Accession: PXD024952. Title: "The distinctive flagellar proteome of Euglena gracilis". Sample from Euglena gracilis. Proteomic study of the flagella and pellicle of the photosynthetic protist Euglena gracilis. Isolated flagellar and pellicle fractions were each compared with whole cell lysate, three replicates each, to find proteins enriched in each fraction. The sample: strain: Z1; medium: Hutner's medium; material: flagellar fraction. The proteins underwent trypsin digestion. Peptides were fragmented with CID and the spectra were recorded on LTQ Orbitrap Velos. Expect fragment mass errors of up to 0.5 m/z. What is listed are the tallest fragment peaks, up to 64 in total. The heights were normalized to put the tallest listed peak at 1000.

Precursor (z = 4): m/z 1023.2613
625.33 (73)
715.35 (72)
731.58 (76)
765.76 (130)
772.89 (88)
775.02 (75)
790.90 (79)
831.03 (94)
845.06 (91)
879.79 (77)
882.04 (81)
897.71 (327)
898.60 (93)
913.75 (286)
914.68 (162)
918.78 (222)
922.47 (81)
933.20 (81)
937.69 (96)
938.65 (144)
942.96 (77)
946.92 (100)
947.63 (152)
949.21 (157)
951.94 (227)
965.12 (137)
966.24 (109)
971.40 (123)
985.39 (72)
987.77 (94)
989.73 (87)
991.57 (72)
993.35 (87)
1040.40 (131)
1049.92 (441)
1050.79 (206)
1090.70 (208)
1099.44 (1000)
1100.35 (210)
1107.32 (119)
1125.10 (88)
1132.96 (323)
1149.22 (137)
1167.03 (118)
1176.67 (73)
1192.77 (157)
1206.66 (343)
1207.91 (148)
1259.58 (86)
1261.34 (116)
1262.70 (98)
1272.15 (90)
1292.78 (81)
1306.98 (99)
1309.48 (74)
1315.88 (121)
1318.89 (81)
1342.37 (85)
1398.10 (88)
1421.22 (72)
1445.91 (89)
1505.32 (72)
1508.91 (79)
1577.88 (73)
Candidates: {"TIVM(+15.99)GVNHTEYQASMDVVSN(+0.98)ASC(+57.02)TTNC(+57.02)LAPLVHVLLK": 0.75, "TIVM(+15.99)GVNHTEYQASMDVVSNASC(+57.02)TTN(+0.98)C(+57.02)LAPLVHVLLK": 0.15}
Protein: Glyceraldehyde-3-phosphate dehydrogenase (gapC, Q43311)
Measured neutral mass: 4089.016 Da
Peaks accounted for (best match): [(918.78, "y8"), (989.73, "y9"), (1262.70, "y11"), (913.75, "y16^2"), (949.21, "y17^2"), (1049.92, "y19^2"), (1099.44, "y20^2"), (1149.22, "y21^2"), (1206.66, "y22^2"), (1272.15, "y23^2"), (1315.88, "y24^2"), (1292.78, "y35^3"), (897.71, "b16^2"), (946.92, "b17^2"), (1040.40, "b19^2"), (1132.96, "b21^2"), (1176.67, "b22^2"), (1577.88, "b29-H2O^2"), (1306.98, "b24^2 or y24-H2O^2")]